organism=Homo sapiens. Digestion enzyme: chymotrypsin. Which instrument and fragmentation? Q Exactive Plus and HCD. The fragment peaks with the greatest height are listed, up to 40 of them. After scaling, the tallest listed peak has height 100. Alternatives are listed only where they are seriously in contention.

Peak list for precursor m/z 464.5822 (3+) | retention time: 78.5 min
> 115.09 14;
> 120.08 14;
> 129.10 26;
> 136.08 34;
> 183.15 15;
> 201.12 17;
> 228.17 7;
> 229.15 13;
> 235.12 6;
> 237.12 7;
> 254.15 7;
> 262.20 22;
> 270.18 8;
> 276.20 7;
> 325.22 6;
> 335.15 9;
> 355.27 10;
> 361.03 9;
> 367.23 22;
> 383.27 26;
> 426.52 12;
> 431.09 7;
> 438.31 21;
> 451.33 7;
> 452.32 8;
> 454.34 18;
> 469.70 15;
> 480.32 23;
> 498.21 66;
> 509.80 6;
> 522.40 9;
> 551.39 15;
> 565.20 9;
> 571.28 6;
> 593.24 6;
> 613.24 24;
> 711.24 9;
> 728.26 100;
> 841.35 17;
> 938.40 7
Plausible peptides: {"VKLLPLN[+0.9840]DC[+57.0215]RY": "99%"}
Calculated monoisotopic mass: 1390.7279 Da; Mass error: -2.2 ppm; Bond coverage: 6 of 10; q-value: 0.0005; Species: Homo sapiens; Measured neutral mass: 1390.725 Da
Fragment annotation:
136.08  Imm-Y
228.17  b2
276.20  b5++
355.27  internal KLL
452.32  internal KLLP
454.34  b4
469.70  y7++
498.21  y3
551.39  b5
613.24  y4
711.24  y5-NH3
728.26  y5
841.35  y6
938.40  y7